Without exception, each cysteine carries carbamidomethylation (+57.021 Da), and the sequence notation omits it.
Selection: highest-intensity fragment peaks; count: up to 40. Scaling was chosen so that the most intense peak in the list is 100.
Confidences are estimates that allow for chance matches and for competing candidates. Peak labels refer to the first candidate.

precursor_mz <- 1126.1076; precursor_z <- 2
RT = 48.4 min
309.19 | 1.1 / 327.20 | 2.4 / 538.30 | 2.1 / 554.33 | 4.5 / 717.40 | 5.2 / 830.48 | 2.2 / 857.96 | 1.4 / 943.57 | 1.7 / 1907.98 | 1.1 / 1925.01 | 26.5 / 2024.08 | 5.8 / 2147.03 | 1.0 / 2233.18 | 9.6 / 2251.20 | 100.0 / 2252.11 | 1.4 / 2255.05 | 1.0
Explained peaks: 2251.20 [prec] | 1925.01 [y17] | 2024.08 [y18] | 717.40 [y6] | 554.33 [y5] | 327.20 [b3] | 830.48 [y7] | 538.30 [b5] | 943.57 [y8] | 1907.98 [y17-NH3] | 309.19 [b3-H2O]
Candidates, best first: {"QVVPNPTNQ[Deamidated]TDILIYPNPVK": 0.50, "QVVPNPTN[Deamidated]QTDILIYPNPVK": 0.35}
The fragments leave the site open.

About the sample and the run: Source organism: Chryseobacterium nematophagum. The sample: material: culture supernatant (secreted proteins); genotype: wild type; time: overnight culture; extract: TCA precipitation. Peptides were generated by digestion with trypsin. Tandem mass spectra were obtained on timsTOF HT.